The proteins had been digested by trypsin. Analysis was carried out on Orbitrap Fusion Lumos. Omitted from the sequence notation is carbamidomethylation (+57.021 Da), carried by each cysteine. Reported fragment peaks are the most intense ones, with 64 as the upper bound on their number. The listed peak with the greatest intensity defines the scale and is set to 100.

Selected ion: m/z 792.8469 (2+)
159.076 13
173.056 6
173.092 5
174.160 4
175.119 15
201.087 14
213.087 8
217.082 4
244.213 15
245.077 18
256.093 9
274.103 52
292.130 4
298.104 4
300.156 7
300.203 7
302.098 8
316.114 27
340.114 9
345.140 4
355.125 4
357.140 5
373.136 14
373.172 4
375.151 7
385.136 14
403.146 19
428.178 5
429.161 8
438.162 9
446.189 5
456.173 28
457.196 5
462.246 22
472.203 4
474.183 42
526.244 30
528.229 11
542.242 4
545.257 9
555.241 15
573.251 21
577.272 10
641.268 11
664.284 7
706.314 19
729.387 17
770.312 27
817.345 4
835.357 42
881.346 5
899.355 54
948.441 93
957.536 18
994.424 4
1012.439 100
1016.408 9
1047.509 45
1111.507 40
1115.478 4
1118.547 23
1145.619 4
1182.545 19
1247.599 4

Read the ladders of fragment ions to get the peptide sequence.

At charge 2+, a precursor m/z of 792.8469 gives a neutral mass of 1583.679 Da.

y ladder from the C-terminus, baseline water + proton = 19.018:
y1 175.119: +156.101 = R
y 526.244: +351.125 = a gap that this step does not resolve
y 641.268: +115.024 = D
y 770.312: +129.044 = E
y 899.355: +129.043 = E
y 1012.439: +113.084 = L/I
y 1111.507: +99.068 = V
y 1182.545: +71.038 = A
Remainder from the last y ion to MH+: 402.14 = a gap that this step does not resolve

b ladder, starting at 1.007 for a proton, read from the N-terminus:
b2 159.076: +158.069 = maybe A + S, or G + T; order not shown
b3 274.103: +115.027 = D
b4 403.146: +129.043 = E
b5 474.183: +71.037 = A
b6 573.251: +99.068 = V

Partial sequence: {158.069}DEAVLEED{351.125}R. I and L are not distinguished.

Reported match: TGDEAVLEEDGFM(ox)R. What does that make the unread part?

158.069: TG, 158.069 by calculation
351.125: GFM(ox), 351.125 by calculation
Its calculated mass is 1583.677 Da, and the precursor gives 1583.679.

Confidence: 99%
What each peak is:
175.119,y1 +R
526.244,y4 +GFM(ox)
641.268,y5 +D
770.312,y6 +E
899.355,y7 +E
1012.439,y8 +L
1111.507,y9 +V
1182.545,y10 +A
159.076,b2 +TG
274.103,b3 +D
403.146,b4 +E
474.183,b5 +A
573.251,b6 +V
462.246,y4-CH4SO
577.272,y5-CH4SO
706.314,y6-CH4SO
835.357,y7-CH4SO
881.346,y7-H2O
948.441,y8-CH4SO
994.424,y8-H2O
1047.509,y9-CH4SO
1118.547,y10-CH4SO
256.093,b3-H2O
385.136,b4-H2O
456.173,b5-H2O
555.241,b6-H2O
375.151,a4
446.189,a5
545.257,a6
173.056,int GD
173.092,int EA-CO
201.087,int EA
217.082,int DE-CO
245.077,int DE
298.104,int DEA-H2O
300.156,int EAV
302.098,int GDE
316.114,int DEA
373.136,int GDEA